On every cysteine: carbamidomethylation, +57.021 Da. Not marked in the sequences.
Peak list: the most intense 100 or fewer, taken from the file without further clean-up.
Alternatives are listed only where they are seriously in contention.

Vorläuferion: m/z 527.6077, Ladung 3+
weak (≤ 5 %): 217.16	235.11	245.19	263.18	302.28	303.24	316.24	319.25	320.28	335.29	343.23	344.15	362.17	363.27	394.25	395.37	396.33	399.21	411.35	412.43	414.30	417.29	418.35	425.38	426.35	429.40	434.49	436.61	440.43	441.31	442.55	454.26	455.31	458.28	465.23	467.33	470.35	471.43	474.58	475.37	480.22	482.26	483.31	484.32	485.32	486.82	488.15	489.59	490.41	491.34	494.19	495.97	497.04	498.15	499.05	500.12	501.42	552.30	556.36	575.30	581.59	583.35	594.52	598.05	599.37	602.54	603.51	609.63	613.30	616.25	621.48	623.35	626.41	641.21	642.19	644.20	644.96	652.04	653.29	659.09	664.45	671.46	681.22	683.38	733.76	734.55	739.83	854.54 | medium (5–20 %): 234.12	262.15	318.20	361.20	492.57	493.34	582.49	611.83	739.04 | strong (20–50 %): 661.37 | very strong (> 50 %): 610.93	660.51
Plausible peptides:
  NFVGPPHFQVICR[+10.0083]	firm
Mods: a heavy SILAC label on R13 | Elemental formula: C66[13C]6H107N17[15N]4O17S | Mass error: +3.5 ppm | Protein: Cytoplasmic FMR1-interacting protein 1 (CYFIP1, Q7L576) | Location: 907-919 | Species: Homo sapiens | Measured neutral mass: 1579.801 Da | Order not shown by the fragments: N1-F2, H7-R13
Fragment annotation:
234.12,a2+
262.15,b2+
361.20,b3+
362.17,b3+ iso1
485.32,y7++
582.49,y9++
610.93,y10++
660.51,y11++

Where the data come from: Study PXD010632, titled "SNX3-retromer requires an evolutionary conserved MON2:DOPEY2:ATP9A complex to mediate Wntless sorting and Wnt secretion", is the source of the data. The analysed material came from Homo sapiens. Sample conditions: strain: RPE-1; material: cell lysate; extract: GFP nanotrap immunoprecipitation; silac channels: GFP (light), GFP-SNX3 (medium), GFP-SNX12 (heavy). Digestion protease: trypsin. Fragmentation: CID; instrument: LTQ Orbitrap Velos. Low-resolution MS/MS; allow 0.5 m/z on fragment masses.